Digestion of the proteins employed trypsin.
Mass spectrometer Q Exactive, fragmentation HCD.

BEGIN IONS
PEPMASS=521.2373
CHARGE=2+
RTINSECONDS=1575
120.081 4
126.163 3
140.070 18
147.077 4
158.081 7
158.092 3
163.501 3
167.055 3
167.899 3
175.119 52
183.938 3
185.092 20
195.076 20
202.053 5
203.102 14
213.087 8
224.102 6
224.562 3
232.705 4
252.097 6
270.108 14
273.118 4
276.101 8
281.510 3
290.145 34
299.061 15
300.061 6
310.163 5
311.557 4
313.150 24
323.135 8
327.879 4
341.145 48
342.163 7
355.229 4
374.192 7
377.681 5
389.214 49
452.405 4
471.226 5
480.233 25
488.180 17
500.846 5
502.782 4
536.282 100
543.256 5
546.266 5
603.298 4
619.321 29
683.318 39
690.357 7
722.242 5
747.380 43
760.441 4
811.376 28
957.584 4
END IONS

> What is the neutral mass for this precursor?
Neutral mass: 1040.460 Da; formula: (m/z − 1.00728) × 2.

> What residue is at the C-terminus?
Arginine, i.e. R.

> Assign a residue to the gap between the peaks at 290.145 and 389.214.
Between the peaks lies a gap of 99.069, matching valine (V), for which the residue mass is 99.068.

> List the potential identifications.
- ETGAM(+15.99)FVDR | very strong, 99%

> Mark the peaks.
175.119 y1, 290.145 y2, 389.214 y3, 536.282 y4, 683.318 y5, 342.163 y5^2, 377.681 y6^2, 811.376 y7, 158.092 y1-17, 273.118 y2-17, 619.321 y5-64, 310.163 y5-64^2, 690.357 y6-64, 747.380 y7-64, 213.087 b2-18, 270.108 b3-18, 341.145 b4-18, 488.180 b5-18, 203.102 a2, 276.101 GAM(+15.99) internal, 120.081 imm(F)

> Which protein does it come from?
Inorganic pyrophosphatase (ppa, A0A2K8U4D5), residues 36 to 44.

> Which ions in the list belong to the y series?
y1, y2, y3, y4, y5, y6 and y7.

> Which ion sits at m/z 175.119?
At m/z 175.119: y1, corresponding to the last residue (R), charge 1+.

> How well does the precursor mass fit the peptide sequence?
Calc. m/z 521.2371, error +0.3 ppm.